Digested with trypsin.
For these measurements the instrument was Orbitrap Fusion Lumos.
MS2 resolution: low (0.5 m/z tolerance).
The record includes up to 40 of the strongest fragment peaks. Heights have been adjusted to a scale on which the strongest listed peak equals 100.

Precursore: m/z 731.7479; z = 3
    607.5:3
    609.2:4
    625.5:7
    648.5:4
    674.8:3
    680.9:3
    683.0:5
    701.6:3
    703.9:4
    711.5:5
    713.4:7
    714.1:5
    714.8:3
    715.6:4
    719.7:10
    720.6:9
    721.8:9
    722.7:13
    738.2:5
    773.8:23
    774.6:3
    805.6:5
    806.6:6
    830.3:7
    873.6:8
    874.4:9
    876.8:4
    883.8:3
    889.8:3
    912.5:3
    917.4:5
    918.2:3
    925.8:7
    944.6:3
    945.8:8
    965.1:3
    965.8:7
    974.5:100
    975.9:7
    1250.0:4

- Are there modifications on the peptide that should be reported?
  None to report.

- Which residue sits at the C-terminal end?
  Lysine (K)

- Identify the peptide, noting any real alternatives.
  FVGGSSLAPQPVQPLETIKPK
Confidence: 0.99

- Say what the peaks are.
  974.5,y19^2
773.8,y14^2
719.7,b8
873.6,y16^2
945.8,y18^2
975.9,b19^2
925.8,y8
830.3,y15^2
738.2,y13^2
917.4,y17^2
1250.0,y11
648.5,b7
715.6,y6
944.6,b10
701.6,b8-H2O

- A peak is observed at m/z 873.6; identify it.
  At m/z 873.6: y16^2, corresponding to the last 16 residues (SLAPQPVQPLETIKPK), charge 2+.

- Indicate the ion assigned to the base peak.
  mz=974.5; ion=y19^2; description=the last 19 residues (GGSSLAPQPVQPLETIKPK), charge 2+